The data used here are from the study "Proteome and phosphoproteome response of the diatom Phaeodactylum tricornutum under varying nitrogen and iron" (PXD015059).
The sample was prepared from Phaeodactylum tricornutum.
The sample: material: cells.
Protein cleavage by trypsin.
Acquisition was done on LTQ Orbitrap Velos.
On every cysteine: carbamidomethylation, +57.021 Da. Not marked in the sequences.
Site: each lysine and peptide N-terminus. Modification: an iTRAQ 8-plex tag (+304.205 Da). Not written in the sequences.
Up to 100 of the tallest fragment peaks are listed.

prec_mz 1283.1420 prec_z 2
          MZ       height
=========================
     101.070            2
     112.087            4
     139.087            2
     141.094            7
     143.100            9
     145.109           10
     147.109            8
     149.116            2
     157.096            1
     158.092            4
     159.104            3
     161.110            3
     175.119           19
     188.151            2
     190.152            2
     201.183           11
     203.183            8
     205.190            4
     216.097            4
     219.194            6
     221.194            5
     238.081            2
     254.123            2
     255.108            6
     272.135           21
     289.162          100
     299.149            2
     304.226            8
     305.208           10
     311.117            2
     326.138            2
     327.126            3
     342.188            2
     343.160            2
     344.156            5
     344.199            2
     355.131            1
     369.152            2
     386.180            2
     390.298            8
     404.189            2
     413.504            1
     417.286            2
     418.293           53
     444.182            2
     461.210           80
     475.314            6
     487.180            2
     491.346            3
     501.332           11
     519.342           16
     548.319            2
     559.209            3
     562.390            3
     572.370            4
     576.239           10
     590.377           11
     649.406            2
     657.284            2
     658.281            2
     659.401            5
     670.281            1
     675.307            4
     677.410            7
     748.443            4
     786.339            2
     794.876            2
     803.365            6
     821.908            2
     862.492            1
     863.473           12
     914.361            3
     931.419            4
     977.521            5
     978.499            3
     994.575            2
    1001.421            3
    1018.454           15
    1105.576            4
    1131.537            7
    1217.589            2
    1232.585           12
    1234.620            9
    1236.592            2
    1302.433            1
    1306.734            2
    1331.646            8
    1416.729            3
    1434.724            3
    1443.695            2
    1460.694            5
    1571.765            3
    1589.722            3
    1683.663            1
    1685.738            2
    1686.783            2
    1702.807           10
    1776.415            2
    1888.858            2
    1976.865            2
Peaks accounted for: [(175.12, "y1 +R"), (289.16, "y2 +N"), (404.19, "y3 +D"), (461.21, "y4 +G"), (576.24, "y5 +D"), (675.31, "y6 +V"), (803.37, "y7 +Q"), (931.42, "y8 +Q"), (1018.45, "y9 +S"), (1131.54, "y10 +I"), (1232.59, "y11 +T"), (1331.65, "y12 +V"), (1460.69, "y13 +E"), (794.88, "y14++ +Q"), (1702.81, "y15 +N"), (1888.86, "y17 +AD"), (418.29, "b1 +L"), (519.34, "b2 +T"), (590.38, "b3 +A"), (677.41, "b4 +S"), (748.44, "b5 +A"), (863.47, "b6 +D"), (977.52, "b7 +N"), (1105.58, "b8 +Q"), (1234.62, "b9 +E"), (1434.72, "b11 +VT"), (158.09, "y1-NH3"), (272.14, "y2-NH3"), (386.18, "y3-H2O"), (444.18, "y4-NH3"), (559.21, "y5-NH3"), (657.28, "y6-H2O"), (658.28, "y6-NH3"), (786.34, "y7-NH3"), (1001.42, "y9-NH3"), (501.33, "b2-H2O"), (572.37, "b3-H2O"), (659.40, "b4-H2O"), (1217.59, "b9-NH3"), (1416.73, "b11-H2O"), (390.30, "a1"), (491.35, "a2"), (562.39, "a3"), (216.10, "int. SQ"), (343.16, "int. QVD"), (344.16, "int. SQQ"), (487.18, "int. DNQE"), (101.07, "imm. Q"), (112.09, "imm. R-NH3")]
Candidate: LTASADNQEVTISQQVDGDNR
Certainty: 99%
Elemental formula: C97[13C]7H173N32[15N]O42 | Calculated mass: 2564.2621 Da | Precursor mass error: +2.9 ppm | Explained intensity: 74% | Bonds covered: 20 of 20 | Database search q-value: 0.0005 | Stretches of unproven order: none